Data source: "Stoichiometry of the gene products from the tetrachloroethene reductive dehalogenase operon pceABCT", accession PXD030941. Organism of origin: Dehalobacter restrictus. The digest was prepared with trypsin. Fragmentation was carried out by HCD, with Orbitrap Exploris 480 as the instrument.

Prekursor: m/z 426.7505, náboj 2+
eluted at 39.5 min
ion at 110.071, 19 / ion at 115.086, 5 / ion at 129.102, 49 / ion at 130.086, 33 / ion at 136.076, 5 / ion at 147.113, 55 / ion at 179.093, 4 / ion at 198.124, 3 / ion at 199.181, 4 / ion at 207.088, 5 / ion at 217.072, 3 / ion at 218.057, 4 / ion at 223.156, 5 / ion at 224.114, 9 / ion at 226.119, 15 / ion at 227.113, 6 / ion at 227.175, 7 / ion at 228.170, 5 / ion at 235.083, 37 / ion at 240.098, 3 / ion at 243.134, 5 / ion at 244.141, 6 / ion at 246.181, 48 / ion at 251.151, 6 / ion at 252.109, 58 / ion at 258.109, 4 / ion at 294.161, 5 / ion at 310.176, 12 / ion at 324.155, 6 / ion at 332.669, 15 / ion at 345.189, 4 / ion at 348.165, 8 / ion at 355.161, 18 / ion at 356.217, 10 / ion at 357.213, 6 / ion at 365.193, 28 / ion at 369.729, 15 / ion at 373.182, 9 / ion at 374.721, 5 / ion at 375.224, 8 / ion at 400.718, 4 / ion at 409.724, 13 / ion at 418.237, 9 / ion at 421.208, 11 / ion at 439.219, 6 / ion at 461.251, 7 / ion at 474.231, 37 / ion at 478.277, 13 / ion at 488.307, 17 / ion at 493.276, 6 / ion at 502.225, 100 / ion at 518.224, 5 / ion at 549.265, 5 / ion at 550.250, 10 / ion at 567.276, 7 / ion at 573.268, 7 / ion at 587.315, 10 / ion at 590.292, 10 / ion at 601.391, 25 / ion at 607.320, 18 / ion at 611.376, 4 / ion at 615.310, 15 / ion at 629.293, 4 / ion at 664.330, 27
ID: NHILEVK
Estimated confidence: near certain
Could also be: none
Modified residues: none; Elemental formula: C38H65N11O11; Monoisotopic mass: 851.4865 Da; Error: -0.1 ppm; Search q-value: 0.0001; Protein match: RQC P-site tRNA stabilizing factor (rqcP, A0A857DDR4); Order not shown by the fragments: none
Fragment ions:
ion at 110.071, 19 "immonium H" / ion at 115.086, 5 "unassigned" / ion at 129.102, 49 "y1-18" / ion at 130.086, 33 "y1-17" / ion at 136.076, 5 "unassigned" / ion at 147.113, 55 "y1" / ion at 179.093, 4 "unassigned" / ion at 198.124, 3 "unassigned" / ion at 199.181, 4 "internal IL-28" / ion at 207.088, 5 "unassigned" / ion at 217.072, 3 "unassigned" / ion at 218.057, 4 "unassigned" / ion at 223.156, 5 "internal HI-28" / ion at 224.114, 9 "a2" / ion at 226.119, 15 "unassigned" / ion at 227.113, 6 "unassigned" / ion at 227.175, 7 "internal IL" / ion at 228.170, 5 "y2-18" / ion at 235.083, 37 "b2-17" / ion at 240.098, 3 "unassigned" / ion at 243.134, 5 "internal LE" / ion at 244.141, 6 "unassigned" / ion at 246.181, 48 "y2" / ion at 251.151, 6 "internal HI" / ion at 252.109, 58 "b2" / ion at 258.109, 4 "unassigned" / ion at 294.161, 5 "unassigned" / ion at 310.176, 12 "unassigned" / ion at 324.155, 6 "unassigned" / ion at 332.669, 15 "unassigned" / ion at 345.189, 4 "b6-17(2+)" / ion at 348.165, 8 "b3-17" / ion at 355.161, 18 "unassigned" / ion at 356.217, 10 "internal ILE" / ion at 357.213, 6 "y3-18" / ion at 365.193, 28 "b3" / ion at 369.729, 15 "y6(2+)" / ion at 373.182, 9 "unassigned" / ion at 374.721, 5 "unassigned" / ion at 375.224, 8 "y3" / ion at 400.718, 4 "unassigned" / ion at 409.724, 13 "unassigned" / ion at 418.237, 9 "precursor-17(2+)" / ion at 421.208, 11 "unassigned" / ion at 439.219, 6 "unassigned" / ion at 461.251, 7 "b4-17" / ion at 474.231, 37 "unassigned" / ion at 478.277, 13 "b4" / ion at 488.307, 17 "y4" / ion at 493.276, 6 "internal HILE" / ion at 502.225, 100 "unassigned" / ion at 518.224, 5 "unassigned" / ion at 549.265, 5 "unassigned" / ion at 550.250, 10 "unassigned" / ion at 567.276, 7 "unassigned" / ion at 573.268, 7 "unassigned" / ion at 587.315, 10 "unassigned" / ion at 590.292, 10 "b5-17" / ion at 601.391, 25 "y5" / ion at 607.320, 18 "b5" / ion at 611.376, 4 "unassigned" / ion at 615.310, 15 "unassigned" / ion at 629.293, 4 "unassigned" / ion at 664.330, 27 "unassigned"
Likely co-fragmented peptide: SREEIPQEYK (3+), giving b2 244.141, y2 310.176, b3 373.182, y3 439.219, b4 502.225, y4 567.276, b5 615.310, y5 664.330